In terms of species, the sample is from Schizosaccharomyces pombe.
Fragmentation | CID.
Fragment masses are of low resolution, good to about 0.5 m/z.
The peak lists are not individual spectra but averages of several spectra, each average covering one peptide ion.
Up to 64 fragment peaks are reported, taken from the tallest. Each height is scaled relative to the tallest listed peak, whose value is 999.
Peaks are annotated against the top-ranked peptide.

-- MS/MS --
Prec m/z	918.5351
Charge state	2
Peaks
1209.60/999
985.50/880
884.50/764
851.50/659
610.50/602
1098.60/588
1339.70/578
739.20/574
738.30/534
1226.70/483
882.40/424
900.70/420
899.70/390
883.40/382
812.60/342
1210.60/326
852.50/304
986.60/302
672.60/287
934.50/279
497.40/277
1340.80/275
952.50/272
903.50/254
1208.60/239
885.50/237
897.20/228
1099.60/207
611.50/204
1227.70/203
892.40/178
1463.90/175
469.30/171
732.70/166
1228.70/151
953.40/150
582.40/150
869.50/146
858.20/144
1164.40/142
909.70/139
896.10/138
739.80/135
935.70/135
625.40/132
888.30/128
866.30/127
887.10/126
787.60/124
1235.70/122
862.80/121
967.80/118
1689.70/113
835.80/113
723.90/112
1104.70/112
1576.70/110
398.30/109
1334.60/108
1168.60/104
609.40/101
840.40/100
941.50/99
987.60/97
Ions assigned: {"884.50": "y8", "985.50": "y9 +T", "1098.60": "y10 +I", "1226.70": "y11 +Q", "1339.70": "y12 +I", "739.20": "y13(2+) +H", "812.60": "y14(2+) +F", "497.40": "b4", "610.50": "b5 +I", "738.30": "b6 +Q", "851.50": "b7 +I", "952.50": "b8 +T", "1235.70": "b11 +PDA", "1334.60": "b12 +V", "1463.90": "b13 +E", "934.50": "b8-H2O", "469.30": "a4", "582.40": "a5", "909.70": "precursor-H2O(2+)", "611.50": "b5 M+1", "852.50": "b7 M+1", "885.50": "y8 M+1", "953.40": "b8 M+1", "986.60": "y9 M+1", "1099.60": "y10 M+1", "1227.70": "y11 M+1", "1340.80": "y12 M+1"}
Candidates:
1. IVFHIQITPDAVEILK: high
Modifications: none
Elemental formula: C87H142N20O23
Calculated monoisotopic mass: 1835.0557 Da
Explained intensity: 57%
Species: Schizosaccharomyces pombe
Residues the ladder does not order: I1-V2, P9-A11, I14-K16